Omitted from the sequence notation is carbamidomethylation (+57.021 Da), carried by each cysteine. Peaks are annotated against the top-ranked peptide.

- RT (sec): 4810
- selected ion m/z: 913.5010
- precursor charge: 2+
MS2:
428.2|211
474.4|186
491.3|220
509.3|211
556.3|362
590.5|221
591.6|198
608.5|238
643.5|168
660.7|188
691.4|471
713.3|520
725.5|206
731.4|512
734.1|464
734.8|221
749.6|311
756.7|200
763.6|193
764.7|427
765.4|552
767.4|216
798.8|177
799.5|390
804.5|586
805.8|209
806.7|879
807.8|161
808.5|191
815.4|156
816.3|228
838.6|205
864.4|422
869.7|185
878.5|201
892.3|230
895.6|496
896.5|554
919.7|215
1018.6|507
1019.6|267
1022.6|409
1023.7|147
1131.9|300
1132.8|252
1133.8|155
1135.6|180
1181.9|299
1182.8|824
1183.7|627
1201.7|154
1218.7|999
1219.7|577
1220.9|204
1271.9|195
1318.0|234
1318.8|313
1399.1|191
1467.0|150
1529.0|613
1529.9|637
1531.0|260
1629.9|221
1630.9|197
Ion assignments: y6 at 691.4; y7 at 804.5; y9 at 1018.6; y10 at 1131.9; y11 at 1218.7; y14 at 1529.0; y15 at 1629.9; y15²⁺ at 815.4; y16²⁺ at 864.4; b5 at 509.3; b6 at 608.5; b8 at 808.5; b10 at 1022.6; b11 at 1135.6; y4-NH3 at 474.4; y11-NH3 at 1201.7; b13-NH3 at 1318.8; y4 or b5-H2O at 491.3; b6-H2O or y5 at 590.5; y12 or b13-H2O at 1318.0; y9 iso1 at 1019.6; b10 iso1 at 1023.7; y10 iso1 at 1132.8; y11 iso1 at 1219.7; y14 iso1 at 1529.9; y15 iso1 at 1630.9
Candidate peptides: {"VPTPNVSLVDLTVNTEK": "99%"}
Calculated mass: 1824.9833 Da; Precursor error: +2.3 ppm; Intensity explained: 43%; Bond coverage: 9 of 16; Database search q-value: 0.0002; From protein: Glyceraldehyde-3-phosphate dehydrogenase (gapA, Q1D8J1); Location: 235-251; Precursor neutral mass: 1824.987 Da; Order taken from the database: P4-N5, V9-D10, T12-K17

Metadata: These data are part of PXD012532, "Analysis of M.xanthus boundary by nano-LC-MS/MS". Material from Myxococcus xanthus DK 1622 was analysed. Proteomics of Myxococcus xanthus colony boundaries formed between wild-type DK1622 and the incompatible immunity mutant ΔMXAN_0049 on agar plates. Cells from the boundary zone are compared with cells from non-boundary interaction zones (DK1622 against DK1622 and ΔMXAN_0049 against ΔMXAN_0049), with three biological replicates each. Conditions of this sample: strain: DK1622; material: colony cells from interaction zone; medium: CTT agar (1.5%); pairing: wild type with wild type (non-boundary); genotype: wild type. Cleaved with trypsin. Acquired on LTQ Orbitrap Velos with CID. Fragments were measured at unit resolution, so match them within 0.5 m/z.